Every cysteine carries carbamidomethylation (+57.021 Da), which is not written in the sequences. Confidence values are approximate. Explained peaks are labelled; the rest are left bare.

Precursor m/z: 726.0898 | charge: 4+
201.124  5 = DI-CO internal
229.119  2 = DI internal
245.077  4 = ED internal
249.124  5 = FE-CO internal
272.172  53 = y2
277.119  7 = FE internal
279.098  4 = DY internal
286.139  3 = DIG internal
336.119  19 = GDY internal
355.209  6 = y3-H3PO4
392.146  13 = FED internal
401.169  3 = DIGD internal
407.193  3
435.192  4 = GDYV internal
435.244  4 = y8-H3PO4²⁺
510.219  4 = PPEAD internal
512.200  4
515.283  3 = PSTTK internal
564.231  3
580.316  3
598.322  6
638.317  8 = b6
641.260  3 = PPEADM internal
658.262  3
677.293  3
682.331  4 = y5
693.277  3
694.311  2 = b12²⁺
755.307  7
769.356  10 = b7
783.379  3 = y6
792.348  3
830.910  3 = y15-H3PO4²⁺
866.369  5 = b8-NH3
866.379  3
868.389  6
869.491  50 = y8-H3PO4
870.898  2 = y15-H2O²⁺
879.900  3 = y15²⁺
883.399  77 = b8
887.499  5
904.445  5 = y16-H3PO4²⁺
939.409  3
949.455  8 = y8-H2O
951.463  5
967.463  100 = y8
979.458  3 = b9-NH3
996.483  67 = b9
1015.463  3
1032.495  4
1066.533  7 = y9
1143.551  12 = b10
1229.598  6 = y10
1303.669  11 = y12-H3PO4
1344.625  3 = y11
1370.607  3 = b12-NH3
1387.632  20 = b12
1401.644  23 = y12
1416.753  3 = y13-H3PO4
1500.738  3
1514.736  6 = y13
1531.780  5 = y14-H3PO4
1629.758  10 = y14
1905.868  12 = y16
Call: KPPEADMNIFEDIGDYVPSTTKT(ph)PR, 95%
Modifications: phosphorylation on T23
Molecular formula: C124H194N31O45PS
Monoisotopic mass: 2900.3303 Da
Mass error: -0.1 ppm
Explained intensity: 90%
Backbone bonds with an ion: 15 of 24
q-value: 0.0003
Stretches of unproven order: K1-D6, P18-S19, T21-T23, P24-R25

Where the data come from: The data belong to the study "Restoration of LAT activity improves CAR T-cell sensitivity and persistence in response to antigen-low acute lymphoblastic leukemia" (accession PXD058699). The sample was prepared from Homo sapiens. The digest was prepared with trypsin. Analysis was carried out on Q Exactive HF-X. Charge deconvolution was applied to those fragments whose charge was readable.